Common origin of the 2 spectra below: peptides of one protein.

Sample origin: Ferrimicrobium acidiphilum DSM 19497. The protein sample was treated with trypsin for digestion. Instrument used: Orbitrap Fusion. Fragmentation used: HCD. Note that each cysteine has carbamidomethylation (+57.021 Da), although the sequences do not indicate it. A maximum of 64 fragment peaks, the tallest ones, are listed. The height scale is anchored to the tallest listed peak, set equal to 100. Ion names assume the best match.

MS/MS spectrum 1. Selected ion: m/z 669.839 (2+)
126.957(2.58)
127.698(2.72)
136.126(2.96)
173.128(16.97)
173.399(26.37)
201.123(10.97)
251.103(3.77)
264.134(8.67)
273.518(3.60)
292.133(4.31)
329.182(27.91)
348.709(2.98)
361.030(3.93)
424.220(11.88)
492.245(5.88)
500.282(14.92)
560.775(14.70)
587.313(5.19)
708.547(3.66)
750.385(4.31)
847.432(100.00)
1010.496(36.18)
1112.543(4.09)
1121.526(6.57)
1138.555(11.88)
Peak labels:
500.282: y5
587.313: y6
750.385: y7
847.432: y8
424.220: y8++
1010.496: y9
1138.555: y10
201.123: b2
329.182: b3
492.245: b4
1121.526: b10
560.775: y10-H2O++
173.128: a2
251.103: int(YS)
Likeliest peptide: TVQYPYSPANAK
Chance of being right: 99%

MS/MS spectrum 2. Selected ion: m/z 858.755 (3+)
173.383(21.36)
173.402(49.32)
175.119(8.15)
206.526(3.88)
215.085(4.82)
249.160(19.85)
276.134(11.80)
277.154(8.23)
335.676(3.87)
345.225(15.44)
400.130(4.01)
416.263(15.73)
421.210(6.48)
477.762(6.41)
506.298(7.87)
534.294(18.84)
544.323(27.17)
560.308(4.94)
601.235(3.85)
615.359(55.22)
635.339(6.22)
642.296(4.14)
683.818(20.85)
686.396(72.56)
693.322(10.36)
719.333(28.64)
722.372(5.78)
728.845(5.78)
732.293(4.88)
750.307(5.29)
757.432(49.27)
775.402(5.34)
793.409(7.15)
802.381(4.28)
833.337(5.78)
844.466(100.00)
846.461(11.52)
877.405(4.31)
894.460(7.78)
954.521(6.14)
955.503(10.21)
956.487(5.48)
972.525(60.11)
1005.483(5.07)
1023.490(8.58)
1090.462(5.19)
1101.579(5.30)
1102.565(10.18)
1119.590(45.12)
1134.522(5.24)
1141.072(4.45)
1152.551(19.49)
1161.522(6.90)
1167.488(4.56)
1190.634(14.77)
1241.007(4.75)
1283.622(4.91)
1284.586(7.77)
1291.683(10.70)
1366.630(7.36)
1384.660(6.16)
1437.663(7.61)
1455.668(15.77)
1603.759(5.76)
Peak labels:
175.119: y1
345.225: y3
416.263: y4
544.323: y5
615.359: y6
686.396: y7
757.432: y8
844.466: y9
972.525: y10
1119.590: y11
560.308: y11++
1190.634: y12
1291.683: y13
277.154: b2
421.210: b4
534.294: b5
635.339: b6
722.372: b7
793.409: b8
894.460: b9
1023.490: b10
1152.551: b11
1455.668: b14
954.521: y10-H2O
955.503: y10-NH3
477.762: y10-H2O++
1101.579: y11-H2O
1102.565: y11-NH3
775.402: b8-H2O
1005.483: b10-H2O
1134.522: b11-H2O
1366.630: b13-H2O
1437.663: b14-H2O
249.160: a2
506.298: a5
276.134: int(FQ)
Likeliest peptide: YISGITSATEEMTAFQSAAAQAGIR
Chance of being right: 99%

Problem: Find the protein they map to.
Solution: Oligopeptide-binding protein AppA (appA1, A0A0D8FR19).

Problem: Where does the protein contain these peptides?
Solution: TVQYPYSPANAK (401-412), YISGITSATEEMTAFQSAAAQAGIR (455-479).

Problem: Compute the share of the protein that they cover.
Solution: They cover 6% of the protein, 37 of its 615 residues.